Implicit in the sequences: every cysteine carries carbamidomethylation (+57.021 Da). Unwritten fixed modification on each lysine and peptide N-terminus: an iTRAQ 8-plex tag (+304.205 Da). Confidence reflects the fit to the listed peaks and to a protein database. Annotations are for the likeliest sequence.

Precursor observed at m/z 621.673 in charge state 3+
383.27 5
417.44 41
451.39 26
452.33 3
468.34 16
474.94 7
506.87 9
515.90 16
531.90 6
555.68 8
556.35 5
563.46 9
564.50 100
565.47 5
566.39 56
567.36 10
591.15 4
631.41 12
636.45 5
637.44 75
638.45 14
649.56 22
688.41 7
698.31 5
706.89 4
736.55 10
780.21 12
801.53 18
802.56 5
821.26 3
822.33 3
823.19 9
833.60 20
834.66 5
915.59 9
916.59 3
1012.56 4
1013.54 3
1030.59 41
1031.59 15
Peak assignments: b7^2 (564.50), y3 (637.44), y2 (566.39), b6 (1030.59), y5^2 (417.44), y1 (451.39), b9^2 (649.56), y5 (833.60), b4 (801.53), b1 (468.34), b6^2 (515.90), b6+i (1031.59), y3+i (638.45), b2 (631.41), y4 (736.55), y2+i (567.36), b6-18^2 (506.87), b5 (915.59), b3 (688.41), y6^2 (474.94), y7^2 (531.90), y5+i (834.66), b4+i (802.56), b6-18 (1012.56), b10^2 (706.89), b5+i (916.59), y1+i (452.33)
Ranking:
- YYGINDPVADK (firm)
Theoretical neutral mass: 1862.0035 Da
Bond coverage: 10 of 10
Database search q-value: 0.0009
Protein: Pre-mRNA-splicing factor RBM22 (Rbm22, Q4V7D7)
Observed mass: 1861.997 Da
Order taken from the database: none

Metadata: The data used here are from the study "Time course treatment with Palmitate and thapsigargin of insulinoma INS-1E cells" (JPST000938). Sample: Rattus rattus. Sample conditions: material: INS-1E insulinoma cells; strain: INS-1E. Protease used: trypsin. The peptide ions were fragmented by CID; the mass spectrometer was LTQ Orbitrap Velos. Fragment masses are of low resolution, good to about 0.5 m/z.